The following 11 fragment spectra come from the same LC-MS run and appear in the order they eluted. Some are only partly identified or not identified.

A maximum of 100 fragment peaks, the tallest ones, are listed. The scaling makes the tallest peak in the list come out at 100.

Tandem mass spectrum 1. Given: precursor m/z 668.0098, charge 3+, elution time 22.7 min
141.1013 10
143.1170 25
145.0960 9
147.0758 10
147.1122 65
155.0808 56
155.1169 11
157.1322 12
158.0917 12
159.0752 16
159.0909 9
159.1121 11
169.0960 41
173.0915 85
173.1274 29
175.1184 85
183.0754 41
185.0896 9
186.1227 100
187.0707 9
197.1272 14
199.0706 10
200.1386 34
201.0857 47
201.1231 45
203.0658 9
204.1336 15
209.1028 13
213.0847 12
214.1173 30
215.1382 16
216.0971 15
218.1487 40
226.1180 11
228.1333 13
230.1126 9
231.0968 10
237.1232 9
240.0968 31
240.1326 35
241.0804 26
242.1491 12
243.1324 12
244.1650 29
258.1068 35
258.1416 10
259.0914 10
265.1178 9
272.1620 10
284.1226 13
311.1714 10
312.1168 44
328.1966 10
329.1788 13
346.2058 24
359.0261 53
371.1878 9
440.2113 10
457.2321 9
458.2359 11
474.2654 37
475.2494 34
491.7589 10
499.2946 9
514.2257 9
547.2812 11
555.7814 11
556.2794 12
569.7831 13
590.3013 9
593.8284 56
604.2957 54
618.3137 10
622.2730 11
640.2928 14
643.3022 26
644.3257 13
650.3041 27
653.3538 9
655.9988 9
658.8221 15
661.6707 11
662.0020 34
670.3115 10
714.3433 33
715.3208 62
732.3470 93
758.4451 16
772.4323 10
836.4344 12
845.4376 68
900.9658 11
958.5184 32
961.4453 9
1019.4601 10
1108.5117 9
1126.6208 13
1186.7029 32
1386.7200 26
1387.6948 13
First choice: EAEEKAKEQLLQEEQAK via the M+1 peak
How sure: high
Theoretical neutral mass: 2000.0062 Da
Protein's organism: Phaeodactylum tricornutum
Measured neutral mass: 2001.008 Da (M+1 peak)
Peaks accounted for:
m/z 732.3470: y6
m/z 173.0915: a2
m/z 845.4376: y7
m/z 147.1122: y1
m/z 715.3208: y6-NH3
m/z 604.2957: y5
m/z 201.0857: b2
m/z 201.1231: y2-NH3
m/z 312.1168: b3-H2O
m/z 183.0754: b2-H2O
m/z 218.1487: y2
m/z 662.0020: parent-NH3 3+
m/z 200.1386: y2-H2O
m/z 475.2494: y4
m/z 714.3433: y6-H2O
m/z 958.5184: y8
m/z 346.2058: y3
m/z 640.2928: b6-H2O
m/z 329.1788: y3-NH3
m/z 569.7831: b10-H2O 2+
m/z 836.4344: y14 2+
m/z 900.9658: y15 2+
m/z 661.6707: parent-H2O 3+
m/z 328.1966: y3-H2O
m/z 457.2321: y4-H2O
m/z 371.1878: internal-EQL

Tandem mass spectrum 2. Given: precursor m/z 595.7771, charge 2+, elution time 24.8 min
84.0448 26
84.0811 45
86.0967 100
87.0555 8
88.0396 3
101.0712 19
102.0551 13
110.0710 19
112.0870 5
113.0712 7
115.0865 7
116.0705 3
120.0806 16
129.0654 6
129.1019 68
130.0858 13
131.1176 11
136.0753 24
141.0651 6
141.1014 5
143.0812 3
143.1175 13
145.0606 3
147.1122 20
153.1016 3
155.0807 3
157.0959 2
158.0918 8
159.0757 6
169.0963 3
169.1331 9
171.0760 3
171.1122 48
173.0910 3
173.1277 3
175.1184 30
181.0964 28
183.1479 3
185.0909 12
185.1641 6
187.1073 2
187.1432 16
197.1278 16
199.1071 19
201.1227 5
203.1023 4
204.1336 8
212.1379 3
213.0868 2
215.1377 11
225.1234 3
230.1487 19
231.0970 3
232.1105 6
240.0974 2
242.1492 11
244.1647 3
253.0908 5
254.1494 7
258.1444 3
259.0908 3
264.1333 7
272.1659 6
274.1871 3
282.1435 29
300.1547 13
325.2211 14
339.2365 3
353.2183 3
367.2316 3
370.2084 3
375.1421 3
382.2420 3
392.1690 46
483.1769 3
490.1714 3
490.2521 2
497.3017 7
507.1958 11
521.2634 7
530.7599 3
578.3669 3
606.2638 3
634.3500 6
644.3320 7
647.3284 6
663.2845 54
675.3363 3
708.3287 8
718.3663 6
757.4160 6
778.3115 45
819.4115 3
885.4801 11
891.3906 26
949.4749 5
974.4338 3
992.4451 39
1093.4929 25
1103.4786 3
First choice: PTTLDGVDGC[Carbamidomethyl]R
How sure: high
Theoretical neutral mass: 1189.5397 Da
Mass error: -0.1 ppm
Protein's organism: Phaeodactylum tricornutum
Measured neutral mass: 1189.540 Da
Peaks accounted for:
m/z 86.0967: imm. L/I
m/z 129.1019: internal-GV-CO
m/z 663.2845: y6
m/z 171.1122: a2
m/z 392.1690: y3
m/z 778.3115: y7
m/z 992.4451: y9
m/z 175.1184: y1
m/z 282.1435: b3-H2O
m/z 181.0964: b2-H2O
m/z 891.3906: y8
m/z 1093.4929: y10
m/z 199.1071: b2
m/z 197.1278: internal-TL-H2O
m/z 187.1432: internal-TL-CO
m/z 300.1547: b3
m/z 185.0909: internal-TT-H2O
m/z 507.1958: y4
m/z 215.1377: internal-TL
m/z 158.0918: y1-NH3
m/z 112.0870: imm. R-NH3
m/z 203.1023: internal-TT
m/z 88.0396: imm. D
m/z 974.4338: y9-H2O
m/z 490.1714: y4-NH3
m/z 606.2638: y5
m/z 375.1421: y3-NH3
m/z 157.0959: internal-GV

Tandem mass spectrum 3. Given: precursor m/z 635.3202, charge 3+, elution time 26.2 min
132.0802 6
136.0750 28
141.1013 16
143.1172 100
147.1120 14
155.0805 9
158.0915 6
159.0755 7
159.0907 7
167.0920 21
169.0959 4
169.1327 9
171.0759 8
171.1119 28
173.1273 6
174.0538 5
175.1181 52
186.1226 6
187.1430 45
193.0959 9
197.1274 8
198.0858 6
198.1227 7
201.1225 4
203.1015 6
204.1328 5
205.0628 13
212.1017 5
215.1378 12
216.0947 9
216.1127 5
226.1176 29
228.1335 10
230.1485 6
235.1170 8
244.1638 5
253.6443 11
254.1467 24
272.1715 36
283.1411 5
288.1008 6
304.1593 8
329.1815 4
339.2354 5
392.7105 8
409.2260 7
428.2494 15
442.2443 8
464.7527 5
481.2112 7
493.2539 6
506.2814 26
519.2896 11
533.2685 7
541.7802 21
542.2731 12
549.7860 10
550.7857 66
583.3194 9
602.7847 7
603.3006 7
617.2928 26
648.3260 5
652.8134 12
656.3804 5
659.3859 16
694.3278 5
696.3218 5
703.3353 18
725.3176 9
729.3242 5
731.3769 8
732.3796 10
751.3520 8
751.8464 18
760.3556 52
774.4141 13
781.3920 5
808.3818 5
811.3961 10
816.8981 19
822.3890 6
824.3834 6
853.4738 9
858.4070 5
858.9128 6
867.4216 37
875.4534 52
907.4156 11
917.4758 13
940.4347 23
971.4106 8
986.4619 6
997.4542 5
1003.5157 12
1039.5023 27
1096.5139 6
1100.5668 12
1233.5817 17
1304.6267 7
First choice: GITINTAH[Carbamidomethyl]VEYETKDR
How sure: medium
Measured neutral mass: 1902.939 Da
Peaks accounted for:
m/z 143.1172: a2
m/z 760.3556: y12 2+
m/z 175.1181: y1
m/z 187.1430: internal-IT-CO
m/z 867.4216: y14 2+
m/z 136.0750: imm. Y
m/z 171.1119: b2
m/z 1039.5023: y8
m/z 617.2928: y9 2+
m/z 254.1467: b3-H2O
m/z 940.4347: y7
m/z 816.8981: y13 2+
m/z 751.8464: y12-NH3 2+
m/z 703.3353: y11 2+
m/z 1233.5817: y9
m/z 215.1378: internal-IT
m/z 652.8134: y10 2+
m/z 519.2896: y4
m/z 811.3961: y6
m/z 228.1335: internal-IN
m/z 216.0947: internal-NT
m/z 751.3520: y12-H2O 2+
m/z 197.1274: internal-IT-H2O
m/z 1304.6267: y10
m/z 481.2112: internal-NTAH[Carbamidomethyl]
m/z 858.9128: y14-NH3 2+
m/z 158.0915: y1-NH3
m/z 198.0858: internal-NT-H2O
m/z 230.1485: internal-TK
m/z 244.1638: a3
m/z 648.3260: y5
m/z 858.4070: y14-H2O 2+
m/z 694.3278: y11-H2O 2+
m/z 808.3818: y13-NH3 2+
m/z 329.1815: internal-TIN

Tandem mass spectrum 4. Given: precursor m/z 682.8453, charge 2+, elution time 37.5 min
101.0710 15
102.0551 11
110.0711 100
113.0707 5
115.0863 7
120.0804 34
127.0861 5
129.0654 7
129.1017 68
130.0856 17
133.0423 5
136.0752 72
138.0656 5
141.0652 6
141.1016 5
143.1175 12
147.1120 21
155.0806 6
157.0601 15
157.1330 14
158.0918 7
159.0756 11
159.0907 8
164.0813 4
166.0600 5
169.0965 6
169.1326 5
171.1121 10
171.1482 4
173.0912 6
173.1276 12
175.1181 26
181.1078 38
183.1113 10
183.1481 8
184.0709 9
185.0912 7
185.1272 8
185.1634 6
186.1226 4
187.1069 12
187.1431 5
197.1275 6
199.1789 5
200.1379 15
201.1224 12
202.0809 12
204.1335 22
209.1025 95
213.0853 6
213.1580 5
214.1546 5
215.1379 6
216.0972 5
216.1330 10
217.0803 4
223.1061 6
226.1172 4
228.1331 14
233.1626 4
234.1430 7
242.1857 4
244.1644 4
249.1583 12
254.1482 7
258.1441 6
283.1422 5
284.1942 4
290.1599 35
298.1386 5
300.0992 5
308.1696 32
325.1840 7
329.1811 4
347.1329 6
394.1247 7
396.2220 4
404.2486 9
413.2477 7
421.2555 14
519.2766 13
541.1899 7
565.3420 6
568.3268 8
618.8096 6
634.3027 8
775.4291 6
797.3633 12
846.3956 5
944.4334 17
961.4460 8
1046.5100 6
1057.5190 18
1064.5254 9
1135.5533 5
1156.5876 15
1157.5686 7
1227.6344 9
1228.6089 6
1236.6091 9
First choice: no peptide assigned
Measured neutral mass: 1363.676 Da

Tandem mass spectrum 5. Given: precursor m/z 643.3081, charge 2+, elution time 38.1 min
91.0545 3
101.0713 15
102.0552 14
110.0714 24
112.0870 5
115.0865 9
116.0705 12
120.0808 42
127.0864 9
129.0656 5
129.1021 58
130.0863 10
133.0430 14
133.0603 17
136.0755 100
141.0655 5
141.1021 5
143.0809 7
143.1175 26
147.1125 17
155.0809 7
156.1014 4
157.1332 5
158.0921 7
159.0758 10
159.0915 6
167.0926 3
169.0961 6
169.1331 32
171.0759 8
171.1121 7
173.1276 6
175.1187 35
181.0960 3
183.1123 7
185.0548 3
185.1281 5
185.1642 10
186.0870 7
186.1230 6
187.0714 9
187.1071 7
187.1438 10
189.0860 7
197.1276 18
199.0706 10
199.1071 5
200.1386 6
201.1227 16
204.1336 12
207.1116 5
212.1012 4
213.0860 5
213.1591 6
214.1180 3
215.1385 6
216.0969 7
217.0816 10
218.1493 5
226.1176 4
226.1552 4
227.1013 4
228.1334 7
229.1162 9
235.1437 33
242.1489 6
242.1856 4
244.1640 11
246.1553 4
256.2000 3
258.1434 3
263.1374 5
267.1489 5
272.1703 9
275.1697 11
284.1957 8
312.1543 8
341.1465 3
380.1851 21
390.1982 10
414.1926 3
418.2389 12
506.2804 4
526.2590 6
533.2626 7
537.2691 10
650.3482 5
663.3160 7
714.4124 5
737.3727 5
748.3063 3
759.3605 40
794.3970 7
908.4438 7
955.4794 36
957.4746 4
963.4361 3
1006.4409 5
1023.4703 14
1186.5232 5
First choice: VYDNGSLFD[Carbamidomethyl]AK
How sure: medium
Measured neutral mass: 1284.602 Da
Peaks accounted for:
m/z 136.0755: imm. Y
m/z 129.1021: y1-H2O
m/z 120.0808: imm. F
m/z 235.1437: a2
m/z 147.1125: y1
m/z 201.1227: y2-NH3
m/z 1023.4703: y9
m/z 537.2691: y4
m/z 130.0863: y1-NH3
m/z 390.1982: y3
m/z 794.3970: y7
m/z 908.4438: y8
m/z 200.1386: y2-H2O
m/z 737.3727: y6
m/z 650.3482: y5
m/z 218.1493: y2
m/z 1006.4409: y9-NH3
m/z 263.1374: b2
m/z 1186.5232: y10
m/z 258.1434: internal-GSL

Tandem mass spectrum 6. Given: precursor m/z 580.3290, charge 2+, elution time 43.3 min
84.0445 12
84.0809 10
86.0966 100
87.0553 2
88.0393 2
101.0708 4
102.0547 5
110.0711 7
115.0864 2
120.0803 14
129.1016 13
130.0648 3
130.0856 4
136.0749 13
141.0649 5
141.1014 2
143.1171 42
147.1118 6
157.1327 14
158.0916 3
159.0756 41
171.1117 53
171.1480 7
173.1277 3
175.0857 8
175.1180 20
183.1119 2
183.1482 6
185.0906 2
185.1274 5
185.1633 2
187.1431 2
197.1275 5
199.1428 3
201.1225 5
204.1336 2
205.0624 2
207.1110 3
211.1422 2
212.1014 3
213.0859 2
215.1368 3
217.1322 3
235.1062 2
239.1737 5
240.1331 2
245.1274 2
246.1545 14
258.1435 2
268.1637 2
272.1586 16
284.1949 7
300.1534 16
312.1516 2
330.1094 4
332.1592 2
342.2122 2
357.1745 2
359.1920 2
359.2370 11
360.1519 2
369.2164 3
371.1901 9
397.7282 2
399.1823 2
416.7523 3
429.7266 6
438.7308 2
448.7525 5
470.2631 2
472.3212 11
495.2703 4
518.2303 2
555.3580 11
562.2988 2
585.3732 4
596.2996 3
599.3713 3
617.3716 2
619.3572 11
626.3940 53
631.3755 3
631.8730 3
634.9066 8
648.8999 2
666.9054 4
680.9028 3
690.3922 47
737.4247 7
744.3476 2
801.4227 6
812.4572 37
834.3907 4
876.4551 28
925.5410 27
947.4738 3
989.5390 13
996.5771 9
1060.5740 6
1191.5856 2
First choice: VALE[Carbamidomethyl]AM[Oxidation]ILAR
How sure: fairly high
Theoretical neutral mass: 1158.6431 Da
Mass error: +0.3 ppm
Protein's organism: Phaeodactylum tricornutum
Measured neutral mass: 1158.643 Da
Peaks accounted for:
m/z 86.0966: imm. L/I
m/z 171.1117: b2
m/z 626.3940: y6-CH4SO
m/z 690.3922: y6
m/z 143.1171: a2
m/z 812.4572: y7-CH4SO
m/z 876.4551: y7
m/z 925.5410: y8-CH4SO
m/z 175.1180: y1
m/z 300.1534: internal-LE[Carbamidomethyl]
m/z 272.1586: internal-LE[Carbamidomethyl]-CO
m/z 157.1327: internal-AL-CO
m/z 246.1545: y2
m/z 989.5390: y8
m/z 359.2370: y3
m/z 472.3212: y4
m/z 555.3580: y5-CH4SO
m/z 619.3572: y5
m/z 996.5771: y9-CH4SO
m/z 371.1901: internal-ALE[Carbamidomethyl]
m/z 284.1949: b3
m/z 429.7266: y7-H2O 2+
m/z 1060.5740: y9
m/z 185.1274: internal-AL
m/z 495.2703: y8 2+
m/z 158.0916: y1-NH3
m/z 470.2631: b4
m/z 438.7308: y7 2+
m/z 342.2122: y3-NH3
m/z 332.1592: internal-AM[Oxidation]I

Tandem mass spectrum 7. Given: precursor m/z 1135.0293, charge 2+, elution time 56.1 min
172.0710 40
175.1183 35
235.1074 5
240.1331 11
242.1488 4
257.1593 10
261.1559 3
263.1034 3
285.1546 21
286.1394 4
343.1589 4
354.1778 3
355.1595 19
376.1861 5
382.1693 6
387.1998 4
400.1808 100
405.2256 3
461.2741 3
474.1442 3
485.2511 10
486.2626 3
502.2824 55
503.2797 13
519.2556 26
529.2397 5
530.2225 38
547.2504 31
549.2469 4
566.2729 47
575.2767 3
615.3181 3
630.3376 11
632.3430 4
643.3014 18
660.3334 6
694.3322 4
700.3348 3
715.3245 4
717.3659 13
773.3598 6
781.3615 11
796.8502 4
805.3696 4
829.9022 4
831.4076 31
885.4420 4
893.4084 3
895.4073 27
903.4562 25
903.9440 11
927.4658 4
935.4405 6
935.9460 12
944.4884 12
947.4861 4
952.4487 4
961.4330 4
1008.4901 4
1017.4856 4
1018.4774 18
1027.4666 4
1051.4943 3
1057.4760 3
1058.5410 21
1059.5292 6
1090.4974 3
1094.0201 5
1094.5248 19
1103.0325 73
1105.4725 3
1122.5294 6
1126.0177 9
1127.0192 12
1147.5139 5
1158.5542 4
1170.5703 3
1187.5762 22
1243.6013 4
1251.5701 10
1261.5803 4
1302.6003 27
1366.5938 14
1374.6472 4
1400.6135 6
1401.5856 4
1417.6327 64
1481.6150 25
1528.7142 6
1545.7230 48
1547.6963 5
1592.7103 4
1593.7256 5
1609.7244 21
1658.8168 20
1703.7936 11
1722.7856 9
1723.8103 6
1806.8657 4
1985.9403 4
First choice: [Carbamidomethyl]-GGLDFLKDDENINSQPFM[Oxidation]R
How sure: low
Measured neutral mass: 2268.044 Da
Peaks accounted for:
m/z 400.1808: b4
m/z 1103.0325: parent-CH4SO 2+
m/z 1417.6327: y12-CH4SO
m/z 1545.7230: y13-CH4SO
m/z 566.2729: y4
m/z 172.0710: b2
m/z 175.1183: y1
m/z 547.2504: b5
m/z 831.4076: y7-CH4SO
m/z 895.4073: y7
m/z 1302.6003: y11-CH4SO
m/z 519.2556: a5
m/z 1481.6150: y12
m/z 903.4562: b8
m/z 1187.5762: y10-CH4SO
m/z 1058.5410: y9-CH4SO
m/z 285.1546: b3
m/z 1609.7244: y13
m/z 1658.8168: y14-CH4SO
m/z 1018.4774: b9
m/z 1366.5938: y11
m/z 717.3659: y6-CH4SO
m/z 935.9460: y15 2+ iso1
m/z 944.4884: y8-CH4SO
m/z 781.3615: y6
m/z 1703.7936: b15
m/z 630.3376: y5-CH4SO
m/z 257.1593: a3
m/z 1251.5701: y10
m/z 1126.0177: parent-H2O 2+
m/z 1722.7856: y14
m/z 382.1693: b4-H2O
m/z 1122.5294: y9
m/z 935.4405: y15 2+
m/z 660.3334: b6
m/z 1593.7256: y13-NH3 iso1
m/z 1147.5139: b10
m/z 529.2397: b5-H2O
m/z 376.1861: internal-LDF
m/z 235.1074: internal-DF-CO
m/z 1261.5803: b11
m/z 805.3696: y13 2+
m/z 694.3322: y5
m/z 1008.4901: y8
m/z 1592.7103: y13-NH3
m/z 885.4420: b8-H2O
m/z 796.8502: y13-NH3 2+
m/z 549.2469: y4-NH3
m/z 286.1394: internal-GLD
m/z 1374.6472: b12
m/z 263.1034: internal-DF
m/z 405.2256: y3-CH4SO
m/z 474.1442: internal-DDEN

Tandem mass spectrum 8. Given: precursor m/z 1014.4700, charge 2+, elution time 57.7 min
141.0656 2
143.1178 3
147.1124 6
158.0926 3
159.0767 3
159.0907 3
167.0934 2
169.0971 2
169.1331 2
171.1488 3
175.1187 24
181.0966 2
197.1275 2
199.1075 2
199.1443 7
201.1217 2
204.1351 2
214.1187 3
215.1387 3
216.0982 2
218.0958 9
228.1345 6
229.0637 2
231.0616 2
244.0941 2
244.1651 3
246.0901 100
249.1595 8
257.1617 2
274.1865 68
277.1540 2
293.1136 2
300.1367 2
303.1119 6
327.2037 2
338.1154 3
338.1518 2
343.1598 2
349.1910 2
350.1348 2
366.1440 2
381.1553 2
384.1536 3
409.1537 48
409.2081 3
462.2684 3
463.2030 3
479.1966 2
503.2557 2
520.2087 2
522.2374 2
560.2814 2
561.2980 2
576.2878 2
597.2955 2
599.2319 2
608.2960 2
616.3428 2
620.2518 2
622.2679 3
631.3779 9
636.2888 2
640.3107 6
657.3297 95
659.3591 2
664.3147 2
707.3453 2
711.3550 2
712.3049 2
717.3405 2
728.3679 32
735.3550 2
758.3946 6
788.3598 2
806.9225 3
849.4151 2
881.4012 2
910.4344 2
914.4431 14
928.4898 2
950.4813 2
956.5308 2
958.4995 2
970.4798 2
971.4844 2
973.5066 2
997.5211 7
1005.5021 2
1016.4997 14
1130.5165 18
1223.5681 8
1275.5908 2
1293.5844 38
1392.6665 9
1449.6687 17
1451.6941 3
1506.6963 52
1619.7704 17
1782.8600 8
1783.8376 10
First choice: [Carbamyl]-AMYIGGVYDTWAPGGGDVR
How sure: medium
Measured neutral mass: 2026.925 Da
Peaks accounted for:
m/z 246.0901: b2
m/z 657.3297: y7
m/z 274.1865: y2
m/z 1506.6963: y15
m/z 409.1537: b3
m/z 1293.5844: y12
m/z 728.3679: y8
m/z 175.1187: y1
m/z 1130.5165: y11
m/z 1619.7704: y16
m/z 1449.6687: y14
m/z 914.4431: y9
m/z 218.0958: a2
m/z 1392.6665: y13
m/z 249.1595: internal-YI-CO
m/z 1782.8600: y17
m/z 640.3107: y7-NH3
m/z 228.1345: internal-IGG
m/z 158.0926: y1-NH3
m/z 214.1187: internal-GGV
m/z 384.1536: internal-PGGGD
m/z 159.0907: imm. W
m/z 503.2557: y5
m/z 277.1540: internal-YI
m/z 636.2888: b6
m/z 735.3550: b7
m/z 717.3405: b7-H2O
m/z 327.2037: internal-IGGV
m/z 560.2814: y6
m/z 169.0971: internal-AP
m/z 381.1553: a3
m/z 522.2374: b4
m/z 257.1617: y2-NH3

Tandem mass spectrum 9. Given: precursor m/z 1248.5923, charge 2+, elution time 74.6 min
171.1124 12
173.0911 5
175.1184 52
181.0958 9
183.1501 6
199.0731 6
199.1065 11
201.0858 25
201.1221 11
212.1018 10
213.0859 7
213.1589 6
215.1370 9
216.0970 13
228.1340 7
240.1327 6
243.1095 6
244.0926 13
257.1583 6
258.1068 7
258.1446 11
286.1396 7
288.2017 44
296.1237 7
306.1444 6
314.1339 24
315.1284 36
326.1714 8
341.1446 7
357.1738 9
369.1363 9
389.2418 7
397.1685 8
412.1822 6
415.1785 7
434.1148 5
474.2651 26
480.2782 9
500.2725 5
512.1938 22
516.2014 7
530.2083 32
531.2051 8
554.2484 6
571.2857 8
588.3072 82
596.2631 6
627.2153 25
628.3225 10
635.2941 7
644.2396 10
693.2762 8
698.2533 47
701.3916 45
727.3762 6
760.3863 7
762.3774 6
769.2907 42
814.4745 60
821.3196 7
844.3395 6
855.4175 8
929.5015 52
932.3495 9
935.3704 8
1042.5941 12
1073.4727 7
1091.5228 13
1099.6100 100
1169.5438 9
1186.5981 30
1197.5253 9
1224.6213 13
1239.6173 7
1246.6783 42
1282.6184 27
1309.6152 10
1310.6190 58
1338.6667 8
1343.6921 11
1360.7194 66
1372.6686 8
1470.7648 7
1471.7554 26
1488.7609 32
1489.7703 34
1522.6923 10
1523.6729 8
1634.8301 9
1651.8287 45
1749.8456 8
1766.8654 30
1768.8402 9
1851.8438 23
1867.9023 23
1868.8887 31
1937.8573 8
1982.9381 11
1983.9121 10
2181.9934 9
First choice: AENPTDTDYQNFGLDLINGEIR via the M+1 peak
How sure: high
Theoretical neutral mass: 2494.1612 Da
Protein's organism: Phaeodactylum tricornutum
Measured neutral mass: 2495.170 Da (M+1 peak)
Peaks accounted for:
m/z 1099.6100: y10
m/z 588.3072: y5
m/z 1360.7194: y12
m/z 814.4745: y7
m/z 929.5015: y8
m/z 175.1184: y1
m/z 1651.8287: y14
m/z 701.3916: y6
m/z 288.2017: y2
m/z 1246.6783: y11
m/z 315.1284: b3
m/z 1489.7703: y13 iso1
m/z 530.2083: internal-PTDTD
m/z 1488.7609: y13
m/z 1766.8654: y15
m/z 474.2651: y4
m/z 1471.7554: y13-NH3
m/z 201.0858: b2
m/z 314.1339: internal-PTD
m/z 1867.9023: y16
m/z 216.0970: internal-EN-CO
m/z 244.0926: internal-EN
m/z 1042.5941: y9
m/z 171.1124: internal-GL
m/z 1982.9381: y17
m/z 199.1065: internal-PT
m/z 1343.6921: y12-NH3
m/z 212.1018: internal-NP
m/z 181.0958: internal-PT-H2O
m/z 1749.8456: y15-NH3
m/z 571.2857: y5-NH3
m/z 228.1340: internal-IN
m/z 296.1237: internal-PTD-H2O
m/z 415.1785: internal-PTDT
m/z 1470.7648: y13-H2O
m/z 286.1396: internal-GLD
m/z 341.1446: internal-ENP
m/z 412.1822: b4
m/z 243.1095: internal-QN
m/z 173.0911: a2

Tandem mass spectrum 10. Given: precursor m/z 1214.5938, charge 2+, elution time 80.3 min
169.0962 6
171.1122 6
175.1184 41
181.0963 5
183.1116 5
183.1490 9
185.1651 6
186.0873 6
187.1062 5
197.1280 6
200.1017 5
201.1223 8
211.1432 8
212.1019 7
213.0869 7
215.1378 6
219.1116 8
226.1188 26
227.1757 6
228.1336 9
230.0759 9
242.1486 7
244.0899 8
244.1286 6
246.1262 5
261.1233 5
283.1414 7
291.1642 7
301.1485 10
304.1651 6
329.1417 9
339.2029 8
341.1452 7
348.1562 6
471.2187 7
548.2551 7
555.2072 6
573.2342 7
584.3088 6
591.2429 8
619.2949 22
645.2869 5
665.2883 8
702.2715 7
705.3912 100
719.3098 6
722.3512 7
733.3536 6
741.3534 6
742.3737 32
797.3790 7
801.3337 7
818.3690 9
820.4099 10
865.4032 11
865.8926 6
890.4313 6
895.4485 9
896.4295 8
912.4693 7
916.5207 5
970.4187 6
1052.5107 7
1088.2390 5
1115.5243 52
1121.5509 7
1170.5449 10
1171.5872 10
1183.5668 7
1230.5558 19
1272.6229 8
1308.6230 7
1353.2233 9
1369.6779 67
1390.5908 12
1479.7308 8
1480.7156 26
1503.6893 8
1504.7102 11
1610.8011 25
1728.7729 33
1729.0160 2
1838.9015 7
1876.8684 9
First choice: unassigned
Measured neutral mass: 2427.173 Da

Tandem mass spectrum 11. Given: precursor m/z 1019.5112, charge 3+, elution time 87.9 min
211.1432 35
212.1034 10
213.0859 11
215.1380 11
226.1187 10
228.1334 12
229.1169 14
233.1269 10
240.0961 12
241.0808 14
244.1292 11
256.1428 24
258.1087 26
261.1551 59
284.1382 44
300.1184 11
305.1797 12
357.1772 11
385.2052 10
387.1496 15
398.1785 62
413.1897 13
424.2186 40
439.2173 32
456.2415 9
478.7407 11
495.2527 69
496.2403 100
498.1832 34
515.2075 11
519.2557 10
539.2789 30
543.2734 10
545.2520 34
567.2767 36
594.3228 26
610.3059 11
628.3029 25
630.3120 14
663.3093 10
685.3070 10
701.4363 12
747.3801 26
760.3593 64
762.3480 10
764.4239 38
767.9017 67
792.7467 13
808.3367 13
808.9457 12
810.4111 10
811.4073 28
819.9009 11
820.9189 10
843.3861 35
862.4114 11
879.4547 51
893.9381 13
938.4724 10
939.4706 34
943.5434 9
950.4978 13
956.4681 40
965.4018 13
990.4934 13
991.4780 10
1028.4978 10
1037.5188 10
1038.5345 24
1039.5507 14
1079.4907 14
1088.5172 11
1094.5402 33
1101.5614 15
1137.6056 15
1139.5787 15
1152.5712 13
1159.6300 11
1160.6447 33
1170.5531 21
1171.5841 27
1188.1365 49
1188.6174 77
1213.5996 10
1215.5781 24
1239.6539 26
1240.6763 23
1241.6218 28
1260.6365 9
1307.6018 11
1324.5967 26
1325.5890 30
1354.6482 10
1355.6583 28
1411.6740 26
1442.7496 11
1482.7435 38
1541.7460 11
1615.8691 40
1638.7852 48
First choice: QEEQLGTGIVDVFPWNFSQN[Deamidated]GLVAYNK via the M+2 peak
How sure: fairly high
Theoretical neutral mass: 3053.4771 Da
Protein's organism: Phaeodactylum tricornutum
Measured neutral mass: 3055.512 Da (M+2 peak)
Peaks accounted for:
m/z 495.2527: y4
m/z 398.1785: internal-PWN
m/z 261.1551: y2
m/z 879.4547: y8
m/z 1638.7852: y14
m/z 956.4681: b9
m/z 424.2186: y3
m/z 764.4239: y7
m/z 843.3861: b8
m/z 498.1832: b4-NH3
m/z 939.4706: b9-H2O iso1
m/z 545.2520: internal-FPWN
m/z 1094.5402: y10
m/z 1355.6583: y12
m/z 1241.6218: y11
m/z 594.3228: y5
m/z 258.1087: b2
m/z 628.3029: b5
m/z 1170.5531: b11
m/z 387.1496: b3
m/z 241.0808: b2-NH3
m/z 990.4934: y9-NH3
m/z 1152.5712: b11-H2O
m/z 240.0961: b2-H2O
m/z 515.2075: b4
m/z 244.1292: y2-NH3
m/z 1541.7460: y13
m/z 819.9009: y14 2+
m/z 1037.5188: b10-H2O
m/z 938.4724: b9-H2O
m/z 385.2052: internal-GIVD
m/z 991.4780: y17-H2O 2+
m/z 685.3070: b6

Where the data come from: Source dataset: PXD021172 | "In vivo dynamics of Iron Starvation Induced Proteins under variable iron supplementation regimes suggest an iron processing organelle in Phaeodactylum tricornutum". The sample comes from Phaeodactylum tricornutum. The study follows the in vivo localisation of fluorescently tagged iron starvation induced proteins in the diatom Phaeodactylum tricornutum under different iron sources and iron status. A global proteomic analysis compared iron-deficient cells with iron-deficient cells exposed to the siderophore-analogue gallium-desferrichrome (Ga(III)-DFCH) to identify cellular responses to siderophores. Sample conditions: material: cells. The digest was prepared with trypsin. The measurements were made on Q Exactive Plus.